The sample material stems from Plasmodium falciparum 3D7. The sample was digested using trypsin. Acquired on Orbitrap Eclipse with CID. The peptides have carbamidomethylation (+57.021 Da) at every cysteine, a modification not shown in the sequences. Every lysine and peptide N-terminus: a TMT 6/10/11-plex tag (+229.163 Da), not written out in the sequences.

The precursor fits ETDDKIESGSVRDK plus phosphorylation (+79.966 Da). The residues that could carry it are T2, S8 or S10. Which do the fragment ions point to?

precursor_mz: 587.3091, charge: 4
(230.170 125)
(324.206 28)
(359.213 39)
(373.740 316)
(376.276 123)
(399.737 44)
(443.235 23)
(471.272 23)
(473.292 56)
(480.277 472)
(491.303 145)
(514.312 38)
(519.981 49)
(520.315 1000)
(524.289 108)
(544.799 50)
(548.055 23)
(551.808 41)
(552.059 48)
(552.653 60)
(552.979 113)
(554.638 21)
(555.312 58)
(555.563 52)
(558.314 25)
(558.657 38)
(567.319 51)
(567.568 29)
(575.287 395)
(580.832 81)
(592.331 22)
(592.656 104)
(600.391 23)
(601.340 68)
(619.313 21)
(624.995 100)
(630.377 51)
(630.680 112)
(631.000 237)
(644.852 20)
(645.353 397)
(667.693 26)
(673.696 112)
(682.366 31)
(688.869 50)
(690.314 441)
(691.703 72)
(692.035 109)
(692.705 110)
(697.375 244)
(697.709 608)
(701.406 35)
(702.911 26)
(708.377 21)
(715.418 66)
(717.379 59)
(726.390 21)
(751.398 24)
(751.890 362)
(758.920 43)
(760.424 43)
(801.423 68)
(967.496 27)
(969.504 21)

Fits S10, not S8: b8++ at 688.869 and b9++ at 717.379. S10 accounts for b3 at 575.287, b7++ at 645.353 and b4 at 690.314, which T2 cannot do. The modified site is S10, giving ETDDKIESGS(ph)VRDK.

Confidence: high, 98%
Explained peaks: cleaved tag (230.170); y3++ (324.206); b1 (359.213); y4++ (373.740); y1 (376.276); y2-H2O (473.292); y7-H3PO4++ (480.277); y2 (491.303); b5++ (524.289); y8-H3PO4++ (544.799); y10+++ (552.979); b3 (575.287); b6++ (580.832); int(KIE) (600.391); y9-H3PO4++ (601.340); b12+++ (619.313); y3-NH3 (630.377); b7++ (645.353); b8++ (688.869); b4 (690.314); int(DDKI) (701.406); b9-H2O++ (708.377); int(DKIE) (715.418); b9++ (717.379); b10-H3PO4++ (751.890); b11-H3PO4++ (801.423)